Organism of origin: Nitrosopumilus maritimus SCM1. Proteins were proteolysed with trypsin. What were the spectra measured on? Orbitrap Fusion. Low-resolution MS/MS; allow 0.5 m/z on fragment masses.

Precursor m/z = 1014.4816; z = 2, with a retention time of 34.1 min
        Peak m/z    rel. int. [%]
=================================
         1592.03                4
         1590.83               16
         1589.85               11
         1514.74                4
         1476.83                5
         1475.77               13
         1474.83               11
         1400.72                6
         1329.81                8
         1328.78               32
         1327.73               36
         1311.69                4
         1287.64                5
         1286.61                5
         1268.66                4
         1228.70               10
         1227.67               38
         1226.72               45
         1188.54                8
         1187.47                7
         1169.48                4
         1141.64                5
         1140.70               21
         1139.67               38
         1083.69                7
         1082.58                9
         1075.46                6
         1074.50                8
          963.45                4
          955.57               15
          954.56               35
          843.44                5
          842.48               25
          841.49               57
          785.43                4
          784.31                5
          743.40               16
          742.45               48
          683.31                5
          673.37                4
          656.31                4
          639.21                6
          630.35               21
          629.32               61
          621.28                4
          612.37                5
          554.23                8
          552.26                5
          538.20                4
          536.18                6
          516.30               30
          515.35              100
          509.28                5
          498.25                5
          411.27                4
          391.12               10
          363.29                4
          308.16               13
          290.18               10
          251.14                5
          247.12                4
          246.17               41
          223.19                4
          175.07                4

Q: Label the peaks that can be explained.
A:
175.07: y1+ +R
246.17: y2+ +A
515.35: y5+ +PGD
629.32: y6+ +N
742.45: y7+ +L
841.49: y8+ +V
954.56: y9+ +I
1082.58: y10+ +Q
1139.67: y11+ +G
1226.72: y12+ +S
1327.73: y13+ +T
1474.83: y14+ +F
1589.85: y15+ +D
251.14: b2+ +YS
308.16: b3+ +G
554.23: b5+ +MD
1074.50: b10+
1187.47: b11+ +I
1286.61: b12+ +V
498.25: y5-NH3+
612.37: y6-NH3+
290.18: b3-H2O+
536.18: b5-H2O+
683.31: b6-H2O+
784.31: b7-H2O+
1169.48: b11-H2O+
1268.66: b12-H2O+
223.19: a2+
411.27: a4+
673.37: a6+
516.30: y5+ iso1
630.35: y6+ iso1
743.40: y7+ iso1
842.48: y8+ iso1
955.57: y9+ iso1
1075.46: b10+ iso1
1083.69: y10+ iso1
1140.70: y11+ iso1
1227.67: y12+ iso1
1328.78: y13+ iso1

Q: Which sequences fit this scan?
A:
#1 YSGMDFTSGQIVLNPGDAR (confident)

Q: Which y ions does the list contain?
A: y1, y2, y5, y6, y7, y8, y9, y10, y11, y12, y13, y14 and y15.